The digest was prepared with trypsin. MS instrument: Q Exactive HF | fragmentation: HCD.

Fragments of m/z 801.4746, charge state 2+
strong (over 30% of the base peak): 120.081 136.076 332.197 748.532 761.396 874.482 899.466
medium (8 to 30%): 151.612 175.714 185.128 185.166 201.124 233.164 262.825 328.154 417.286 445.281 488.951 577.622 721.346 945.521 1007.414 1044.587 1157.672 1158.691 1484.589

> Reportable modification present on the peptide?
No, none.

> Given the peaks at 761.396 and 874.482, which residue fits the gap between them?
The observed gap, 113.086, agrees with the residue mass of leucine or isoleucine (L/I), 113.084.

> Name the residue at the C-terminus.
R (arginine).

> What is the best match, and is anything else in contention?
IAFIIVALPPGYTAR (prob. 99%)

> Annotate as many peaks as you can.
ion	m/z
y7	761.396
imm(F)	120.081
b3	332.197
y8	874.482
imm(Y)	136.076
y9	945.521
y10	1044.587
y11	1157.672
b4	445.281
a4	417.286
b2	185.128

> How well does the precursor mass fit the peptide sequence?
The calculated m/z equals 801.4743; accordingly, the error equals +0.3 ppm.

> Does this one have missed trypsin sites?
Zero.

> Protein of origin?
Tsp1 domain TSP12 (Precursor),related protein (BN1205_109500, V5BDH0), residues 491 to 505.